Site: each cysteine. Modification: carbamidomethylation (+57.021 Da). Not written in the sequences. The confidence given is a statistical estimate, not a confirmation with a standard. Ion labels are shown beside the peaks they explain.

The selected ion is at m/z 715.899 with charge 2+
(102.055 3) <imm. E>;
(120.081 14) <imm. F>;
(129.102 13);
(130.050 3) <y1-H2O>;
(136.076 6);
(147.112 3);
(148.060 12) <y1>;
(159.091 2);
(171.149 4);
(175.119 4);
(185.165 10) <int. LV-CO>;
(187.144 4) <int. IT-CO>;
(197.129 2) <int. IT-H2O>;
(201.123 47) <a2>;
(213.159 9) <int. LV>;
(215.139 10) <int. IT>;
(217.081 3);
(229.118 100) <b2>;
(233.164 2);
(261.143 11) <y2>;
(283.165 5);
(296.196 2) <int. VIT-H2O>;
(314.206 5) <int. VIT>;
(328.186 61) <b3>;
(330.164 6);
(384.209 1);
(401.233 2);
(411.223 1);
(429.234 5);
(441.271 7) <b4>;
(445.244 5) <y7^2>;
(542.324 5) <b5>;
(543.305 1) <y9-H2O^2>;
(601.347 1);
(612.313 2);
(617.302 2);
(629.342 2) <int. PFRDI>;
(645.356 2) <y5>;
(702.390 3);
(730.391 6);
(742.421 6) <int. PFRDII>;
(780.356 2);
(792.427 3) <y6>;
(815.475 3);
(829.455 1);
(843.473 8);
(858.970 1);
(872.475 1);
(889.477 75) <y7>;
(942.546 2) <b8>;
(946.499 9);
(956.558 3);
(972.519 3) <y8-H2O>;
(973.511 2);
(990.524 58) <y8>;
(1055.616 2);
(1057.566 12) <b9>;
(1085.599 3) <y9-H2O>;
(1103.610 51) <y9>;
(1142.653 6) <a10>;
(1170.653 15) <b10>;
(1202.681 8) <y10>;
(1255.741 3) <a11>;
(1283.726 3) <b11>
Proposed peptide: DLVITPFRDIIE
Match confidence: near certain, 99%
Lower-ranked matches: none found
Mods: none
Calculated monoisotopic mass: 1429.7817 Da
Bonds covered: 10 of 11
From protein: Uncharacterized protein (100121819, A0A7M6W5T7)
Residues: 236-247
Species: Nasonia vitripennis
Precursor neutral mass: 1429.783 Da

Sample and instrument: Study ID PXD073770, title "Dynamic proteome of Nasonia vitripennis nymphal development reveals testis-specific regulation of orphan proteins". Origin (species): Nasonia vitripennis. Proteomic profiling of heads, legs and testes of Nasonia vitripennis males across four successive pupal stages (white, red-eyed white, bicolor, black nymph), with a focus on testis differentiation. Each tissue and stage was sampled as three independent pools of 64 wasps. Enzyme: trypsin. Acquired on Q Exactive HF.